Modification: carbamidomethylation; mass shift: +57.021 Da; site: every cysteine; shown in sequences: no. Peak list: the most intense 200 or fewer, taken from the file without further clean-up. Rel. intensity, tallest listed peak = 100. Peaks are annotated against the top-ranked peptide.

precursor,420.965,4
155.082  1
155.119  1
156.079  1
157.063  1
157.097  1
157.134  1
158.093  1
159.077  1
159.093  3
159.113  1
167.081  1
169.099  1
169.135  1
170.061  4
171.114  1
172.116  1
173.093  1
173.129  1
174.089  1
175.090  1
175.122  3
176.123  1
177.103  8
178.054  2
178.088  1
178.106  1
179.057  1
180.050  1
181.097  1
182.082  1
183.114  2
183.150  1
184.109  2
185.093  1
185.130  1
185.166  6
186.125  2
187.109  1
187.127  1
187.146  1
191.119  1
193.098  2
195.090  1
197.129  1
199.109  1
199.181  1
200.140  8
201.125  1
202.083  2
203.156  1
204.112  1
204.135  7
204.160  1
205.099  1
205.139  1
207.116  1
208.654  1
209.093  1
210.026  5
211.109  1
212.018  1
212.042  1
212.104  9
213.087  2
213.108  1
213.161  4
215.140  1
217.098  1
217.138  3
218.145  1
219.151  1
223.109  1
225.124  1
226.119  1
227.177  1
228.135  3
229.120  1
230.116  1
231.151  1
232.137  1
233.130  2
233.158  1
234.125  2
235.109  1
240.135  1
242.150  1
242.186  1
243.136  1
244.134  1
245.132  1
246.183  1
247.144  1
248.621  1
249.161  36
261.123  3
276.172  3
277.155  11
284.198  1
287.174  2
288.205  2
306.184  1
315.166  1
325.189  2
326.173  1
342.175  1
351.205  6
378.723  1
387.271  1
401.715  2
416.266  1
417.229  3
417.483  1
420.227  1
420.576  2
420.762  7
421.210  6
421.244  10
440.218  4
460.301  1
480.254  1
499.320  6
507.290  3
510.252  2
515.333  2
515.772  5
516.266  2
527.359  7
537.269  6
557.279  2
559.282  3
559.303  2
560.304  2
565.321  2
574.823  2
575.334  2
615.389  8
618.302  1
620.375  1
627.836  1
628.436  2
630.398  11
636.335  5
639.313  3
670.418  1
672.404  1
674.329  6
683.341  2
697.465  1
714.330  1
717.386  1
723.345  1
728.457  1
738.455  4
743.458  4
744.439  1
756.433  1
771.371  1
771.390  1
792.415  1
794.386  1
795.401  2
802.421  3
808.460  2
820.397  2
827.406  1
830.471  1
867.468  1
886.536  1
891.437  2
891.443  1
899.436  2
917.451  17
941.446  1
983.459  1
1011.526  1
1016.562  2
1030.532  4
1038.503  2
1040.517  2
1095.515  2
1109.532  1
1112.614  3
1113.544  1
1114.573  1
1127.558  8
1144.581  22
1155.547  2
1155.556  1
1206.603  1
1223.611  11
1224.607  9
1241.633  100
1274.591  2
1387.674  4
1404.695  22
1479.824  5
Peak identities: y2 204.14, y3 351.21, y5 559.30, y6 674.33, y7 802.42, y7 2+ 401.72, y8 917.45, y9 1030.53, y9 2+ 515.77, y10 1144.58, y11 1241.63, y12 1404.70, b2 277.16, b3 440.22, b4 537.27, y2-H2O 186.13, y2-NH3 187.11, y8-H2O 899.44, y10-NH3 1127.56, y11-H2O 1223.61, y12-NH3 1387.67, a2 249.16, FG-CO internal 177.10, PN-CO internal 184.11, NI-CO internal 200.14, ID-CO internal 201.13, FG internal 205.10, PN internal 212.10, NI internal 228.14, ID internal 229.12, YP-CO internal 233.13, YP internal 261.12, PNI internal 325.19, PNIDKD internal 683.34, FG-CO internal isotope 178.11, y2-H2O isotope 187.13, y2 isotope 205.14, PN internal isotope 213.11, y5 isotope 560.30, y11-H2O isotope 1224.61
Proposed sequence: YLYPNIDKDHAFGK
Certainty: confident
Mods: none
Calculated monoisotopic mass: 1679.8308 Da
Backbone bonds with an ion: 10 of 13
Observed mass: 1679.831 Da

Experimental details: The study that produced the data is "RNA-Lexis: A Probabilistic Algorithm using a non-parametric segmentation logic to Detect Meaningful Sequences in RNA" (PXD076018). The sample comes from Homo sapiens. The study presents a statistical segmentation method to find variable-length functional sequence motifs in long non-coding RNAs. Mass spectrometry was used to identify proteins bound in RNA pull-down assays with GC-rich motifs of the lncRNA SNHG14. Six pull-down samples were run. Proteins were digested with trypsin. Spectra from Orbitrap Exploris 480. Where isotope peaks gave a fragment's charge, it was converted to its singly charged m/z.